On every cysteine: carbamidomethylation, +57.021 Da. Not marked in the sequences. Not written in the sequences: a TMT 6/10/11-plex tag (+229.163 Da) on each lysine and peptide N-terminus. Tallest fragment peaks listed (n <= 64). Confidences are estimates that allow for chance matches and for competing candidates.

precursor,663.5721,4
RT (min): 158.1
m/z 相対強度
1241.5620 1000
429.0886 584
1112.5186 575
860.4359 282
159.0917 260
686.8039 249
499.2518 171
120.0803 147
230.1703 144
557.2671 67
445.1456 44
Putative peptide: DVLGMDHDEMAQAFDAWNK
Estimated probability: 0.90
Molecular formula: C110[13C]8H177N27[15N]2O36S2
Calculated monoisotopic mass: 2650.2562 Da
Intensity explained: 80%
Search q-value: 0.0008
Protein match: 6-phosphogluconate dehydrogenase, decarboxylating (A0A3Q2FZD7)
Position in protein: 207-225
Taxon: Cyprinodon variegatus
Fragment annotation:
120.08: imm F
159.09: imm W
230.17: cleaved tag
499.25: b7++
686.80: b10++
860.44: b6
1112.52: b8
1241.56: b9

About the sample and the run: Sample source (organism): Cyprinodon variegatus. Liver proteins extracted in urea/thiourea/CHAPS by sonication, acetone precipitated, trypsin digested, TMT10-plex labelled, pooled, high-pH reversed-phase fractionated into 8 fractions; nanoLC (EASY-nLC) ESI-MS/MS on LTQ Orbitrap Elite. The sample: run type: fraction series; material: liver; sex: male; TMT mix: 5 ethinyl estradiol 100 ng/L pools and 5 solvent control (DMSO) pools; time: 7 days exposure. enzyme=trypsin. The experiment used LTQ Orbitrap Elite as its mass spectrometer.